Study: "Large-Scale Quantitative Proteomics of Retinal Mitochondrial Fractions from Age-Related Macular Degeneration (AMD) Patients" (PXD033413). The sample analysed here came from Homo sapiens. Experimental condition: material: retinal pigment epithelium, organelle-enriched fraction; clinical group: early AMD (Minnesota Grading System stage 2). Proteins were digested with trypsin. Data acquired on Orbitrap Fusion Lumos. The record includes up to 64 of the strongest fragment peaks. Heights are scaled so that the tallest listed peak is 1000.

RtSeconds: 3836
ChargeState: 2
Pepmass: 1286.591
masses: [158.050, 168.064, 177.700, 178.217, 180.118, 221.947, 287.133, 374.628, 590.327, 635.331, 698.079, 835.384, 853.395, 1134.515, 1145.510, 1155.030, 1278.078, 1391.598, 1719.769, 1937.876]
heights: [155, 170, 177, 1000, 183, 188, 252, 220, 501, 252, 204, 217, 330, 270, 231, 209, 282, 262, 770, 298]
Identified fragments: 590.327 [y6], 635.331 [b5], 835.384 [b7-H2O], 853.395 [b7], 1278.078 [prec-NH3++], 1719.769 [y17], 1937.876 [y19]
Ranked matches: {"LQQHQSMPGTMAEAEDLDGGTLSR": "60%"}
Measured neutral mass: 2571.167 Da